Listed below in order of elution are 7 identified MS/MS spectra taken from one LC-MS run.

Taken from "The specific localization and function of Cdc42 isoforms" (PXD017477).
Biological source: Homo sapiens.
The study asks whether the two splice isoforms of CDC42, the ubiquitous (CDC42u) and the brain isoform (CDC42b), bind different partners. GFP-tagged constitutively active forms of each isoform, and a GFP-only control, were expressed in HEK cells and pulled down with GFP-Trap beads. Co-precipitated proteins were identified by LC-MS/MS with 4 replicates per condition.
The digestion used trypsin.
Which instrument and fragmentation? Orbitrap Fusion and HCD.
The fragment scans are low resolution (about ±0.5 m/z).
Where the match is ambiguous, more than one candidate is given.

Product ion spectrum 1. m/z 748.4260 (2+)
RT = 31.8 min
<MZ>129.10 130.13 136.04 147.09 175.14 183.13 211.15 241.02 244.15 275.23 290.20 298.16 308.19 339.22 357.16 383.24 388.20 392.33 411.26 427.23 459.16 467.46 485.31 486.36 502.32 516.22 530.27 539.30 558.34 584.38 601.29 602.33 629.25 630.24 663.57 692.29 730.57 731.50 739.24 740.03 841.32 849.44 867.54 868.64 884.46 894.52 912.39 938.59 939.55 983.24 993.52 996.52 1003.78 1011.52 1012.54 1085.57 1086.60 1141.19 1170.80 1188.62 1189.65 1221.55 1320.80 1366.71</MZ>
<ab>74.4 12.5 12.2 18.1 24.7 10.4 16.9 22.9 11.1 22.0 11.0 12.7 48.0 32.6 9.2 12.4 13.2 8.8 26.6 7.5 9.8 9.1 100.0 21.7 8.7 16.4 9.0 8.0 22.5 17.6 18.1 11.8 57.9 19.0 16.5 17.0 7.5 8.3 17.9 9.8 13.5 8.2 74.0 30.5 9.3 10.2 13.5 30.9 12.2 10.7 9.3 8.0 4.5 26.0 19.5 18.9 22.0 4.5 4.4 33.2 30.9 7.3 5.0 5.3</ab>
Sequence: LGHCFAPSVVPLKK 90%
Ions assigned: y1-H2O = 129.10 | y1 = 147.09 | y2 = 275.23 | b3-H2O = 290.20 | b3 = 308.19 | a4 = 383.24 | y3 = 388.20 | b4 = 411.26 | y4 = 485.31 | y4 13C = 486.36 | a5 = 530.27 | b5 = 558.34 | y5 = 584.38 | a6 = 601.29 | b6 = 629.25 | b6 13C = 630.24 | y12^2 = 663.57 | parent-H2O^2 = 739.24 | y8 = 867.54 | y8 13C = 868.64 | a9 = 884.46 | b9 = 912.39 | y9 = 938.59 | y9 13C = 939.55 | b10-H2O = 993.52 | b10 = 1011.52 | b10 13C = 1012.54 | y10 = 1085.57 | y11-H2O = 1170.80 | y11 = 1188.62 | y11 13C = 1189.65 | b12 = 1221.55

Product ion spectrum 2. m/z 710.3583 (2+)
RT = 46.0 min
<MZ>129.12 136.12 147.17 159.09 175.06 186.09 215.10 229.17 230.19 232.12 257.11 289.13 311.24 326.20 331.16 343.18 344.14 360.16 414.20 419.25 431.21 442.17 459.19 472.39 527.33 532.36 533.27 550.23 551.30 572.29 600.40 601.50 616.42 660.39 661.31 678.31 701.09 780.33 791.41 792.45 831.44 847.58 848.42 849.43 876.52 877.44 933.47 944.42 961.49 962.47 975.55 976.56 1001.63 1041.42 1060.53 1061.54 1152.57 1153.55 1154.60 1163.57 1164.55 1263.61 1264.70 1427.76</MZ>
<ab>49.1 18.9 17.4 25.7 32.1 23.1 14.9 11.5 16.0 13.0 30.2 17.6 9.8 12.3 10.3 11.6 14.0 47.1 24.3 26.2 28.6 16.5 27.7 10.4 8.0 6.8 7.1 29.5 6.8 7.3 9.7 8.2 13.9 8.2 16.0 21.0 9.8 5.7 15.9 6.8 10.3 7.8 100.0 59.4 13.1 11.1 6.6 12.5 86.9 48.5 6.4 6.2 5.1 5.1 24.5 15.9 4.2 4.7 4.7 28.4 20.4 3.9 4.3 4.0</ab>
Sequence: AGQCVIGLQMGTNK 90%
Ions assigned: b2 or y1-H2O = 129.12 | y1 = 147.17 | a3 = 229.17 | b3 = 257.11 | b4-NH3 = 343.18 | y3-H2O = 344.14 | b4 = 360.16 | y4 = 419.25 | a5 = 431.21 | b5-NH3 = 442.17 | b5 = 459.19 | y9-H2O^2 = 472.39 | y5-H2O = 532.36 | y5-NH3 = 533.27 | y5 = 550.23 | y5 13C = 551.30 | b6 = 572.29 | y6-H2O = 660.39 | y6-NH3 = 661.31 | y6 = 678.31 | y7 = 791.41 | y7 13C = 792.45 | y8-NH3 = 831.44 | y8 = 848.42 | y8 13C = 849.43 | y9-NH3 = 944.42 | y9 = 961.49 | y9 13C = 962.47 | b10 = 1001.63 | b11-NH3 = 1041.42 | y10 = 1060.53 | y10 13C = 1061.54 | y11 = 1163.57 | y11 13C = 1164.55

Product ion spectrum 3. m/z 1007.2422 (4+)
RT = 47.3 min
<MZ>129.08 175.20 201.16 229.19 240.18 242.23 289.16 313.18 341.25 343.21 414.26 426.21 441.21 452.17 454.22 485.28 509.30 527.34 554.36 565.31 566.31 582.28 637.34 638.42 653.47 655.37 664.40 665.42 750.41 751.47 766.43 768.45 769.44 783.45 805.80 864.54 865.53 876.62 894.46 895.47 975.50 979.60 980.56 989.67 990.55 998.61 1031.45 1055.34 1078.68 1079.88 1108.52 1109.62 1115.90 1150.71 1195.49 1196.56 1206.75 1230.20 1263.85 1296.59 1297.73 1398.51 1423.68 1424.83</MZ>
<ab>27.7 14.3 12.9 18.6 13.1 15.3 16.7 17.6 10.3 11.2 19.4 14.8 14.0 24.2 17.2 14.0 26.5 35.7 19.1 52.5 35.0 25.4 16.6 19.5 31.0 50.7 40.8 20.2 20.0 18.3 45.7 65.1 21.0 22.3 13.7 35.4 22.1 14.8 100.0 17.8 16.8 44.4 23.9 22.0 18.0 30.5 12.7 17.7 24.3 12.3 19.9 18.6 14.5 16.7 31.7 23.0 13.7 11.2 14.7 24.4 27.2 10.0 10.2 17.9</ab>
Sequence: VEATKNETSAPFKERPTPSLNNNCTTSEDSLVLYNR 90%
Ions assigned: y1 = 175.20 | a2 or b4^2 = 201.16 | b2 = 229.19 | y2 = 289.16 | y3 = 452.17 | y4 = 565.31 | b12^2 = 638.42 | y5 = 664.40 | y5 13C = 665.42 | y7 = 864.54 | y7 13C = 865.53 | y8 = 979.60 | y8 13C = 980.56 | b10 = 1031.45 | y9 = 1108.52 | y10 = 1195.49 | y10 13C = 1196.56 | b22^2 = 1206.75 | b23^2 = 1263.85 | y11 = 1296.59

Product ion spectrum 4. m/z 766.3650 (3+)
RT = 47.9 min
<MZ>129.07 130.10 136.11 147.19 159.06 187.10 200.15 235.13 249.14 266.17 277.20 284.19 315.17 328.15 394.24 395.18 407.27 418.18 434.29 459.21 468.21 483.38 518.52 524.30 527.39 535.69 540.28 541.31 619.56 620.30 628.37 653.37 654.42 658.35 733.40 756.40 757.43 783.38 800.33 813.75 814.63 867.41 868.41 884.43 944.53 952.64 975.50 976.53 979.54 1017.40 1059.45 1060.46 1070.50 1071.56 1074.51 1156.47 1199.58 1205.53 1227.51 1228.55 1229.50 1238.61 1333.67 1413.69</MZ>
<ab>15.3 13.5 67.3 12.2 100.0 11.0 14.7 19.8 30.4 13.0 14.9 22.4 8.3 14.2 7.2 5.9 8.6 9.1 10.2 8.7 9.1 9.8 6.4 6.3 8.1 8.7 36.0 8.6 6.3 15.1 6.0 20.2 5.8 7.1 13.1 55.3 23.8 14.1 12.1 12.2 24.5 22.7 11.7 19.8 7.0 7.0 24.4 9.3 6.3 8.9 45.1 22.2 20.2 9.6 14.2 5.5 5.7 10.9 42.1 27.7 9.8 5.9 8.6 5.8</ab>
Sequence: YLSDLHASGDPAWQCIGAQHK 90%
Ions assigned: y1-H2O = 129.07 | immonium Y = 136.11 | y1 = 147.19 | immonium W = 159.06 | a2 = 249.14 | y2-H2O = 266.17 | b2 = 277.20 | y2 = 284.19 | y3-H2O = 394.24 | y4 = 483.38 | y9^2 = 535.69 | y5 = 540.28 | y5 13C = 541.31 | y11^2 = 620.30 | y6 = 653.37 | y6 13C = 654.42 | y7 = 756.40 | y7 13C = 757.43 | b7 = 800.33 | y8-NH3 = 867.41 | y8-NH3 13C = 868.41 | y8 = 884.43 | b9 = 944.53 | b10 = 1059.45 | b10 13C = 1060.46 | y9 = 1070.50 | y9 13C = 1071.56 | b11 = 1156.47 | a12 = 1199.58 | b12 = 1227.51 | b12 13C = 1228.55 | y11 = 1238.61 | b13 = 1413.69

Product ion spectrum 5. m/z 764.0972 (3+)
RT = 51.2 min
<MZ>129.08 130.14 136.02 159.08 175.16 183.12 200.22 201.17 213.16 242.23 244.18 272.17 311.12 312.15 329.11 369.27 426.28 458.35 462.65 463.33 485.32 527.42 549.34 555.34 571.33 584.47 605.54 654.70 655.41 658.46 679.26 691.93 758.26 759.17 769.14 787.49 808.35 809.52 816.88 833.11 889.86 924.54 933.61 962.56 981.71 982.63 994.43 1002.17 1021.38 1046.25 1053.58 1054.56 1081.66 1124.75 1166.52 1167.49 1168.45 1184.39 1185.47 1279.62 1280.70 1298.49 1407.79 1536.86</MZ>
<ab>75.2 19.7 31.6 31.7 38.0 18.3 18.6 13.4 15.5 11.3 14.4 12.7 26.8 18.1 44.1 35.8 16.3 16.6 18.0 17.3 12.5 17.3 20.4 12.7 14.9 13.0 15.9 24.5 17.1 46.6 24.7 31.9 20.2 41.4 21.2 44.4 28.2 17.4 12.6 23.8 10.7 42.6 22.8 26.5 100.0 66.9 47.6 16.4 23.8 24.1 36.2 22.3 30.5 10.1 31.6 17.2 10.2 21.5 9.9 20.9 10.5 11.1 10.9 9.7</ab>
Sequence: KAEPSLKEQILEHESLGLLR 99%
Ions assigned: y1 = 175.16 | b2-NH3 = 183.12 | b2 = 200.22 | b3-H2O = 311.12 | b3 = 329.11 | b4 = 426.28 | y4 = 458.35 | a5 = 485.32 | y9^2 = 527.42 | y5 = 571.33 | y17^3 = 654.70 | y6 = 658.46 | parent-H2O^3 = 758.26 | y13^2 = 769.14 | y7 = 787.49 | b14^2 = 816.88 | y14^2 = 833.11 | y15^2 = 889.86 | y8 = 924.54 | y17^2 = 981.71 | b18^2 = 1002.17 | y18^2 = 1046.25 | y9 = 1053.58 | y9 13C = 1054.56 | y19^2 = 1081.66 | b10 = 1124.75 | y10 = 1166.52 | y10 13C = 1167.49 | y11 = 1279.62 | y11 13C = 1280.70 | y12 = 1407.79 | y13 = 1536.86

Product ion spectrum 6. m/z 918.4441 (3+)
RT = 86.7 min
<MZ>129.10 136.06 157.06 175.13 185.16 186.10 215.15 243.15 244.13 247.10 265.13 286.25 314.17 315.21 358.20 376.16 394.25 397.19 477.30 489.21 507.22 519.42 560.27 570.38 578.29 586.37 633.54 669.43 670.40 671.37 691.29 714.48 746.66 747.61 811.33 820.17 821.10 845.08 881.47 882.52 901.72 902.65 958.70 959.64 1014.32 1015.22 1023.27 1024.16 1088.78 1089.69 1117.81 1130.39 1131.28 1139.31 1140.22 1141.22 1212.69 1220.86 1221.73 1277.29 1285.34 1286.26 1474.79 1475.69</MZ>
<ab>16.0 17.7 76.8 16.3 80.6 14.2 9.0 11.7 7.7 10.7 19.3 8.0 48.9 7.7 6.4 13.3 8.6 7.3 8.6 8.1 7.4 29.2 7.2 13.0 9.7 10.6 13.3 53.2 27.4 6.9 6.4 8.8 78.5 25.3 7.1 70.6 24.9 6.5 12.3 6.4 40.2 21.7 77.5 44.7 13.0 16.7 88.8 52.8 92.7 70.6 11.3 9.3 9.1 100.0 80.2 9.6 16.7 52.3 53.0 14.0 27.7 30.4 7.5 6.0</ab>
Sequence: ALEYTMENYFPELDRPDVPQGLR 99%
Ions assigned: immonium Y = 136.06 | a2 or y1-H2O = 157.06 | y1 = 175.13 | b2 = 185.16 | a3 = 286.25 | b3 = 314.17 | b4 = 477.30 | y9^2 = 519.42 | b5-H2O = 560.27 | y5 = 570.38 | b5 = 578.29 | y11^2 = 633.54 | y6 = 669.43 | y6 13C = 670.40 | b6-H2O = 691.29 | y13^2 = 746.66 | y14^2 = 820.17 | y8 = 881.47 | y8 13C = 882.52 | y15^2 = 901.72 | y16^2 = 958.70 | y17^2 = 1023.27 | y18^2 = 1088.78 | y19^2 = 1139.31 | y20^2 = 1220.86 | y21^2 = 1285.34 | y13-NH3 = 1474.79 | y13-NH3 13C = 1475.69

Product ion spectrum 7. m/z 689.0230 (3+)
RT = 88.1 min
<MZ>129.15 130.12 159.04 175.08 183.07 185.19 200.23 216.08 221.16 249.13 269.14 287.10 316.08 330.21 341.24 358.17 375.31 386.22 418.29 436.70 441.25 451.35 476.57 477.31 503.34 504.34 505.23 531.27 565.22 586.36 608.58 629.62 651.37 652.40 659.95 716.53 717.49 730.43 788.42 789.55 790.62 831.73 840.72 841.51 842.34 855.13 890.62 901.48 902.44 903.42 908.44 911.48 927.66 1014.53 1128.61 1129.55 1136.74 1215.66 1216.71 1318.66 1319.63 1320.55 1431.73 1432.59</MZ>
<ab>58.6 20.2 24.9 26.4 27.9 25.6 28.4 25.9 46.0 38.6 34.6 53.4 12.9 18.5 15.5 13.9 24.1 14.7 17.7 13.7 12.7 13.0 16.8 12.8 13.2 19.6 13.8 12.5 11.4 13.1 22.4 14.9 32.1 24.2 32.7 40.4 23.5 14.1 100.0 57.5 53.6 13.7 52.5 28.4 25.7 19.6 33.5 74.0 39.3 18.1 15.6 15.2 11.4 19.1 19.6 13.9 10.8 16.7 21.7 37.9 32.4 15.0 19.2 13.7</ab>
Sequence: ASQVTFLCSNIIHFESLR 90%
Ions assigned: b2 = 159.04 | y1 = 175.08 | b3-H2O = 269.14 | b3 = 287.10 | y3-NH3 or a4 = 358.17 | y3 = 375.31 | b4 = 386.22 | y7^2 = 451.35 | y4 = 504.34 | y9^2 = 565.22 | y10^2 = 608.58 | y5 = 651.37 | y11^2 = 659.95 | y12^2 = 716.53 | b7-NH3 = 730.43 | y6 = 788.42 | y6 13C = 789.55 | y14^2 = 840.72 | y7 = 901.48 | y7 13C = 902.44 | y8 = 1014.53 | y9 = 1128.61 | y9 13C = 1129.55 | y10 = 1215.66 | y11 = 1318.66 | y11 13C = 1319.63 | y12 = 1431.73 | y12 13C = 1432.59